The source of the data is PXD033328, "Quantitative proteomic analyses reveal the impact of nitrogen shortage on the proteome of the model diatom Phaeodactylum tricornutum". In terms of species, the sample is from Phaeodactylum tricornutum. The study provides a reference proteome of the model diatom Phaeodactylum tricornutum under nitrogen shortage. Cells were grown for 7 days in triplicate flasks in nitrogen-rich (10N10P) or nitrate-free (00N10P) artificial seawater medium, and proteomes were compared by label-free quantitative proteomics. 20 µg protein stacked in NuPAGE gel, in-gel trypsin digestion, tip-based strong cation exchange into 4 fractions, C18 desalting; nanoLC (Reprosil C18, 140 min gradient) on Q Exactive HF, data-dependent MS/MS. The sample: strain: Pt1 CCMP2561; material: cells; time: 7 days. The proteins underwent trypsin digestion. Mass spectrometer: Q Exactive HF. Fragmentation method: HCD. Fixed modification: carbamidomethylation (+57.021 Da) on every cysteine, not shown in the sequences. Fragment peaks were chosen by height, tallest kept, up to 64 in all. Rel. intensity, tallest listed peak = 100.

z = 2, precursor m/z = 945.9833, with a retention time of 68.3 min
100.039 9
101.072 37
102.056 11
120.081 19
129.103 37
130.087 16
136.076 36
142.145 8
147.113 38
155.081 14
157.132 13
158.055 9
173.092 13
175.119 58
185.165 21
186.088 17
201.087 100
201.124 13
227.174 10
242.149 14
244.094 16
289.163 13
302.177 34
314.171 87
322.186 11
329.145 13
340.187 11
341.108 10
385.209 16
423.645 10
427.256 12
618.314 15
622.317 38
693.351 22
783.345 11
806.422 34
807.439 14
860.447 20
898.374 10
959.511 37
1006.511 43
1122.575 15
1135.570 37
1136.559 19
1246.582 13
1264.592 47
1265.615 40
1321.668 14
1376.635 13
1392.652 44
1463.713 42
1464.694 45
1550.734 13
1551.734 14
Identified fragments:
| m/z | ion |
|---|---|
| 101.072 | imm. Q |
| 102.056 | imm. E |
| 136.076 | imm. Y |
| 175.119 | y1+ |
| 185.165 | a2+ |
| 289.163 | y2+ |
| 618.314 | y5+ |
| 860.447 | y7+ |
| 959.511 | y8+ |
| 1122.575 | y9+ |
| 1321.668 | y11+ |
| 1550.734 | y14+ |
| 1551.734 | y14+ isotope |
Likeliest peptide: VIQGGDAQYVLEETVNR
Probability: 0.98
PTMs: none
Monoisotopic mass: 1889.9483 Da
Bond coverage: 8 of 16
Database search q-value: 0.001
Order taken from the database: V1-Q3, G4-D6, A7-Q8, L11-E12, E13-V15
Looks chimeric with: AELLAQEEAELASGTTTR (2+), giving b2+ 201.087, b3+ 314.171, b4+ 427.256, y6+ 622.317, y7+ 693.351, y10+ 1006.511, y12+ 1264.592, y13+ 1392.652